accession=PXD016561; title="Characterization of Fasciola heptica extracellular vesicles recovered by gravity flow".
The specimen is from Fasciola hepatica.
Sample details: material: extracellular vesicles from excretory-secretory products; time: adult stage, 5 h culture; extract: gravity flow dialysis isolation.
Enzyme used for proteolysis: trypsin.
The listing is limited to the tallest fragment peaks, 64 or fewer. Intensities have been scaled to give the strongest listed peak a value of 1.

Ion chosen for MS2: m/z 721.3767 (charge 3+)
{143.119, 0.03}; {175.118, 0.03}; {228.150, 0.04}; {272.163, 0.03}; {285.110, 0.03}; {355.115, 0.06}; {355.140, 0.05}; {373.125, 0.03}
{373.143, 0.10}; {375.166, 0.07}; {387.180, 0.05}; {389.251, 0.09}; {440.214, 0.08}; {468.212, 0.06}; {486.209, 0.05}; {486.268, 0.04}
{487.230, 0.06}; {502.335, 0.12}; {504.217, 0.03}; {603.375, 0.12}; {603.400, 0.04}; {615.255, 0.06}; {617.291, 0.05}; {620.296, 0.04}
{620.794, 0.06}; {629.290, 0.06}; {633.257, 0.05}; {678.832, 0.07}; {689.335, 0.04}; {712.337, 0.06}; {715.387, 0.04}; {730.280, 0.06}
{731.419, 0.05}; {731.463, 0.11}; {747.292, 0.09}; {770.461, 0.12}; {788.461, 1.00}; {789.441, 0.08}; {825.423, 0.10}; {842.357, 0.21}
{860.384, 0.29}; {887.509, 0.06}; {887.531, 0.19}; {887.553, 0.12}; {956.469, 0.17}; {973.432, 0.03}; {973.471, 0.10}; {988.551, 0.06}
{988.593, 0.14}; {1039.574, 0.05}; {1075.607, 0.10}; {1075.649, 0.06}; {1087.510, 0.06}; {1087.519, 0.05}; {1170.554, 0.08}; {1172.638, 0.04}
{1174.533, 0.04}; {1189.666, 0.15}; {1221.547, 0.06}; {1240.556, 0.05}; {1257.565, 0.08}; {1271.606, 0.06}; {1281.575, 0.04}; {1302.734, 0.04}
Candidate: EDQIM[Oxidation]NILNSTVGQTITLR (confidence 99%)
Calculated mass: 2161.1049 Da
Precursor error: +1.6 ppm
Explained intensity: 57%
Backbone bonds with an ion: 12 of 18
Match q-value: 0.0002
Protein: PDZ domain-containing protein (D915_003559, A0A4E0RDX9)
Protein's organism: Fasciola hepatica
Observed mass: 2161.108 Da
Residues whose order the peaks leave open: E1-M5, G13-Q14, T17-L18
Peak identities:
ion	m/z
y1	175.118
y3	389.251
b4-H2O	468.212
y4	502.335
y5	603.375
b5-H2O	615.255
b5	633.257
b6-NH3	730.280
b6	747.292
y7-H2O	770.461
y7	788.461
b7-H2O	842.357
b7	860.384
y8	887.531
b8	973.471
y9	988.593
y10	1075.607
b9	1087.510
y11-NH3	1172.638
b10	1174.533
y11	1189.666
b11-H2O	1257.565
y12	1302.734